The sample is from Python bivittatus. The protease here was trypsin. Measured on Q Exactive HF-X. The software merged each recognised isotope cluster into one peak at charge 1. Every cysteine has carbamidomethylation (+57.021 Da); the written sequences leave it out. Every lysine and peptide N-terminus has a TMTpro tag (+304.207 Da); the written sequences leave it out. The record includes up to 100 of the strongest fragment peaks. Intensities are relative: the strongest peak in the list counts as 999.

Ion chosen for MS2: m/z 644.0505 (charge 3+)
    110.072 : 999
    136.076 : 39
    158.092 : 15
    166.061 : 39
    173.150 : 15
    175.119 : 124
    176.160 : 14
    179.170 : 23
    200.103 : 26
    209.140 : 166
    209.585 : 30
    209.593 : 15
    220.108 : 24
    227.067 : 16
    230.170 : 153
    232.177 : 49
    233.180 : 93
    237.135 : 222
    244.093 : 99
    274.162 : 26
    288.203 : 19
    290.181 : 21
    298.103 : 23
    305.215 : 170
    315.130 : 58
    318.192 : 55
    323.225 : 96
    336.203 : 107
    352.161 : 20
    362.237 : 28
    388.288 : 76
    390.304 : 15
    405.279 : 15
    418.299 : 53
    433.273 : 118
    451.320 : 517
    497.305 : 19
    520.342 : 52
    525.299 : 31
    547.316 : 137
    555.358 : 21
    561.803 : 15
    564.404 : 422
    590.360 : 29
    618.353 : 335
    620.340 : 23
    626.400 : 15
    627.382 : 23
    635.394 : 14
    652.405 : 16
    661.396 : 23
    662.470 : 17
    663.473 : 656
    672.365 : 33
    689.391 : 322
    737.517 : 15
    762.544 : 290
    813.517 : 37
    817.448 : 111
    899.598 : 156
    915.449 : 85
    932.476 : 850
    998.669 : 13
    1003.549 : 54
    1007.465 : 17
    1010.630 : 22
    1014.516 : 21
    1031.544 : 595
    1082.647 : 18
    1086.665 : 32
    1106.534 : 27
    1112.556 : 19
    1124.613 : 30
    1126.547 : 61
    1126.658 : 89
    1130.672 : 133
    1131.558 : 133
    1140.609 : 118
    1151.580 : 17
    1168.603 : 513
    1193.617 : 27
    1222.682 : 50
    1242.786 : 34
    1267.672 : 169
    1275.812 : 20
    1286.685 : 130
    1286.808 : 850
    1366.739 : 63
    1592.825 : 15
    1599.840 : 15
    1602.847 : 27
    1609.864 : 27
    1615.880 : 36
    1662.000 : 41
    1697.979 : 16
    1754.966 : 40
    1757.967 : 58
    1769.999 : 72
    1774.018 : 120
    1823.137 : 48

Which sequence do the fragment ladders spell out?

At charge 3+, a precursor m/z of 644.0505 gives a neutral mass of 1929.130 Da.

Beginning at water plus a proton (19.018), read the y ions from the C-terminus:
y1 451.320: +432.302 = K(+304.21)
y2 564.404: +113.084 = L/I
y3 663.473: +99.069 = V
y4 762.544: +99.071 = V
y5 899.598: +137.054 = H
y6 998.669: +99.071 = V
Delta mass, final y ion to intact peptide (MH+): 931.47 = a gap, left open

b series, read from the N-terminus, beginning at a proton (1.007):
b1 433.273: +432.266 = Q with the terminal +304.21
b2 547.316: +114.043 = N
b3 618.353: +71.037 = A
b4 689.391: +71.038 = A
b5 817.448: +128.057 = Q
b6 932.476: +115.028 = D
b7 1031.544: +99.068 = V
b8 1168.603: +137.059 = H
b9 1267.672: +99.069 = V
b10 1366.739: +99.067 = V
Remainder from the last b ion to MH+ minus water: 545.39 = a gap consistent with K(+304.21) + L/I

Assigned peptide QNAAQDVHVVLK, theoretical mass 1929.129 Da. Caveat: nothing in these steps tells L from I.

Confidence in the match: 0.99
Peak identities:
110.072: immonium H
200.103: internal AQ
209.140: internal VH-CO
237.135: internal VH
244.093: internal QD
305.215: cleaved tag
315.130: internal AQD
336.203: internal VHV
352.161: internal DVH
405.279: a1
433.273: b1
451.320: y1
547.316: b2
564.404: y2
590.360: a3
618.353: b3
661.396: a4
663.473: y3
672.365: b4-NH3
689.391: b4
762.544: y4
817.448: b5
899.598: y5
915.449: b6-NH3
932.476: b6
998.669: y6
1003.549: a7
1014.516: b7-NH3
1031.544: b7
1140.609: a8
1151.580: b8-NH3
1168.603: b8
1267.672: b9
1366.739: b10